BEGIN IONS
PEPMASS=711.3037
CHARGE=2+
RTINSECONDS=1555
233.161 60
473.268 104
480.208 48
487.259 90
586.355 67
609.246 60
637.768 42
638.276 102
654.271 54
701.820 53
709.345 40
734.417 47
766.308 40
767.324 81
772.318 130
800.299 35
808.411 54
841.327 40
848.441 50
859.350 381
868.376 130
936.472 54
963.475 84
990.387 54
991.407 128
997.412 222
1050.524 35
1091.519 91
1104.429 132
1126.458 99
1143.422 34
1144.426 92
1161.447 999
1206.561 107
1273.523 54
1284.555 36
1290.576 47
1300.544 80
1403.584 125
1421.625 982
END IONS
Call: FIGNMSYEMSDK
Match probability: 99%
Calculated mass: 1420.6003 Da
Error: -5.2 ppm
Explained intensity: 40%
Bonds covered: 8 of 11
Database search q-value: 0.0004
From protein: RRM domain-containing protein (PDIGIT_LOCUS1746, A0A9W4U3T0)
Location: 277-288
Protein's organism: Periconia digitata
Observed mass: 1420.593 Da
Order taken from the database: M9-K12
Ions assigned:
* 480.208 = y4
* 609.246 = y5
* 772.318 = y6
* 859.350 = y7
* 990.387 = y8
* 1104.429 = y9
* 1161.447 = y10
* 637.768 = y11^2
* 841.327 = y7-18
* 1143.422 = y10-18
* 1144.426 = y10-17
* 233.161 = a2

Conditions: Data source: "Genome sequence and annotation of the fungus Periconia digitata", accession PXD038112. Biological source: Periconia digitata. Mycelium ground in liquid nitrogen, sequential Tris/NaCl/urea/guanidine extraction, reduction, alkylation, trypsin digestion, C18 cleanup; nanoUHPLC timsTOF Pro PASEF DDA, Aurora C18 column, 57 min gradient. The sample: strain: Y3 (CNCM I-4278); material: mycelium. Cleaved with trypsin. Note that the instrument was timsTOF Pro.